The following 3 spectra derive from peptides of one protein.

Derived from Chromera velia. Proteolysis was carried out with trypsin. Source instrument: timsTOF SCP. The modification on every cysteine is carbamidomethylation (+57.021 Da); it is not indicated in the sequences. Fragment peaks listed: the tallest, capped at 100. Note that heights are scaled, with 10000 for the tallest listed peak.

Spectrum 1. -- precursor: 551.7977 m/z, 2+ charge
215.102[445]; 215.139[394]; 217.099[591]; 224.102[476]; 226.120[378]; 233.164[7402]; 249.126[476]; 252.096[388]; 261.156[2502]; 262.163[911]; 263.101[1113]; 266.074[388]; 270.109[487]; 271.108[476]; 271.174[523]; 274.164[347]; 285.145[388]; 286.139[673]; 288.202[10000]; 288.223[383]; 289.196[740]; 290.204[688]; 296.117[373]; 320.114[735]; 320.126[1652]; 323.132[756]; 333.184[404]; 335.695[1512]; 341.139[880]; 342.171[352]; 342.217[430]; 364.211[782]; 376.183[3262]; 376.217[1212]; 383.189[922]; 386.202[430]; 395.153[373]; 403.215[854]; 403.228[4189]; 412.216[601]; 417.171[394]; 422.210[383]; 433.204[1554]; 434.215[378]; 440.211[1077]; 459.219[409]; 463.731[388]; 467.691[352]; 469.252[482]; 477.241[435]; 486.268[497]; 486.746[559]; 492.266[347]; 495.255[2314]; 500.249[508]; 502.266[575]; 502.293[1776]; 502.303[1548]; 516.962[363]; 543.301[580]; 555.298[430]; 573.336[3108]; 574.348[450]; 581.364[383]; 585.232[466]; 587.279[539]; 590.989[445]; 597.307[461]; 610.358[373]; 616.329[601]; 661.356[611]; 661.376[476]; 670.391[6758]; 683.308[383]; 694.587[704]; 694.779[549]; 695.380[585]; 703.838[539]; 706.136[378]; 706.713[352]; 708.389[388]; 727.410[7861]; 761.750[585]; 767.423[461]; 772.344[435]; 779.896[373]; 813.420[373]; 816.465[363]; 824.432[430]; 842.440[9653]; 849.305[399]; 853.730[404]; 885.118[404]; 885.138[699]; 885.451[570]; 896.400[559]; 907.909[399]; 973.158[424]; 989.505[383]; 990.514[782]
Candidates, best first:
1) LFDGPAVDIR, probability 0.99
Matched peaks:
  288.202 y2
  403.228 y3
  502.293 y4
  573.336 y5
  670.391 y6
  335.695 y6++
  727.410 y7
  364.211 y7++
  842.440 y8
  989.505 y9
  495.255 y9++
  261.156 b2
  376.183 b3
  433.204 b4
  271.174 y2-NH3
  386.202 y3-NH3
  824.432 y8-H2O
  486.746 y9-NH3++
  233.164 a2
  215.102 int VD
  226.120 int GPA
  263.101 int FD
  270.109 int DGP
  286.139 int AVD
  383.189 int PAVD

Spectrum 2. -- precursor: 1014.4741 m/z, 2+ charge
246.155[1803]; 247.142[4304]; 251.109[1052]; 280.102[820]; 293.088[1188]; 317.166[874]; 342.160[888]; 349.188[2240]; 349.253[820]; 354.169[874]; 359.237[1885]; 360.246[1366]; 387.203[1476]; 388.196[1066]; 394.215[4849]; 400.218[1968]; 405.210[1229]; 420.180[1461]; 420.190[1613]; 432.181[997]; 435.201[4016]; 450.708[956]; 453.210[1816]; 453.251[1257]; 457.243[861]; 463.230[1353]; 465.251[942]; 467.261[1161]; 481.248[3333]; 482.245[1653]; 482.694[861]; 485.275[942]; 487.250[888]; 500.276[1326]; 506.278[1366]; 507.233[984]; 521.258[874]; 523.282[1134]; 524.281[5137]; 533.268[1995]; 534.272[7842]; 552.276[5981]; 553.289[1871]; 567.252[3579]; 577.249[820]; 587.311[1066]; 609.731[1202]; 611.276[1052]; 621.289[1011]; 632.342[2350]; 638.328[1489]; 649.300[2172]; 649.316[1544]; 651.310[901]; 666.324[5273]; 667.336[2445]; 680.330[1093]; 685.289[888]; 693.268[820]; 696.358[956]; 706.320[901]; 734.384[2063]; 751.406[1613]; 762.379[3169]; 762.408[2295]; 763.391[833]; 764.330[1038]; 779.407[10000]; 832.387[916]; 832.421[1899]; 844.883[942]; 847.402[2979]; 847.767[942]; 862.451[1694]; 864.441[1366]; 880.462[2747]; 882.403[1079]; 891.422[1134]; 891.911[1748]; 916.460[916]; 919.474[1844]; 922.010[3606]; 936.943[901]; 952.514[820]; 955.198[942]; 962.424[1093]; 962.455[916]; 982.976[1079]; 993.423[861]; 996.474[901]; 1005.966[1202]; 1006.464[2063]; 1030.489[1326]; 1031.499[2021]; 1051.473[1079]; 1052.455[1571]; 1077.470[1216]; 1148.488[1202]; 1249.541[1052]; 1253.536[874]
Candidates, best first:
1) VFFSANITADDPDEM[Oxidation]IAR, probability 0.99
Matched peaks:
  246.155 y2
  359.237 y3
  506.278 y4
  847.402 y7
  962.424 y8
  1077.470 y9
  1148.488 y10
  1249.541 y11
  247.142 b2
  394.215 b3
  481.248 b4
  552.276 b5
  666.324 b6
  779.407 b7
  880.462 b8
  882.403 y16-H2O++
  463.230 b4-H2O
  534.272 b5-H2O
  649.300 b6-NH3
  762.379 b7-NH3
  862.451 b8-H2O
  453.251 a4
  638.328 a6
  1005.966 precursor-NH3++
  400.218 int ANIT
  420.190 int FSAN
  453.210 int FFSA
  1006.464 precursor-NH3++ isotope

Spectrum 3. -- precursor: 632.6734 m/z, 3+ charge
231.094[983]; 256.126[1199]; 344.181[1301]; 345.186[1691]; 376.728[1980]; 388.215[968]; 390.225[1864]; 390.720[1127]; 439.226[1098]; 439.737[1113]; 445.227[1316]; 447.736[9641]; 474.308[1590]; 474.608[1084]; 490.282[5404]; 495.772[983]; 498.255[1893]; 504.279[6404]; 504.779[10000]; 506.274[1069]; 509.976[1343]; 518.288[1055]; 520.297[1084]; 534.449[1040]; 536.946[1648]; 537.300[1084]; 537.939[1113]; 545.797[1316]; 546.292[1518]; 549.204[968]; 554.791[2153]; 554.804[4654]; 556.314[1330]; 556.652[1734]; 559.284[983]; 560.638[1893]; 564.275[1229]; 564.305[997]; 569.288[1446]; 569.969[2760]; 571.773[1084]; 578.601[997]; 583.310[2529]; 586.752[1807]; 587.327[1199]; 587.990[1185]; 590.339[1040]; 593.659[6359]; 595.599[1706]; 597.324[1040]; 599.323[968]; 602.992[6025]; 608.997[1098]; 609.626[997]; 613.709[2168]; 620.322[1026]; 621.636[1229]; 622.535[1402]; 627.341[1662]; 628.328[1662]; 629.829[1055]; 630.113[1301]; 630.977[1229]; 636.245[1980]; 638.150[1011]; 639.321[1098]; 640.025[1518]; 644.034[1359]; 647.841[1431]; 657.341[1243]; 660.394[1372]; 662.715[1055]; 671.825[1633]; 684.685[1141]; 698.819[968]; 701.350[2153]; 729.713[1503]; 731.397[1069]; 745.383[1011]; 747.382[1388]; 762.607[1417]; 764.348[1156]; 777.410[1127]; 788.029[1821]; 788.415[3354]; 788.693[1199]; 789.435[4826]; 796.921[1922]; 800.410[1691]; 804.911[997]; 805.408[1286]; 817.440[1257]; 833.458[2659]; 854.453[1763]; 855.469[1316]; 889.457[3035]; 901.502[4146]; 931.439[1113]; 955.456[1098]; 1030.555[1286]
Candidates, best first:
1) TELKGLHDITGEEGKVVA, probability 0.99
Matched peaks:
  731.397 y7
  788.415 y8
  889.457 y9
  445.227 y9++
  559.284 y11++
  833.458 y16++
  231.094 b2
  344.181 b3
  390.225 b7++
  447.736 b8++
  504.279 b9++
  554.804 b10++
  583.310 b11++
  647.841 b12++
  804.911 b15++
  854.453 b16++
  439.226 b8-NH3++
  495.772 b9-NH3++
  545.797 b10-H2O++
  546.292 b10-NH3++
  639.321 b12-NH3++
  805.408 b15++ isotope

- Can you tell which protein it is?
  ribulose-bisphosphate carboxylase (rbcL, D9J1X1).

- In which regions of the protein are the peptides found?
  LFDGPAVDIR (204-213), VFFSANITADDPDEMIAR (306-323), TELKGLHDITGEEGKVVA (533-550).

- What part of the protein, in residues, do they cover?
  They cover 8% of the protein, 46 of its 550 residues.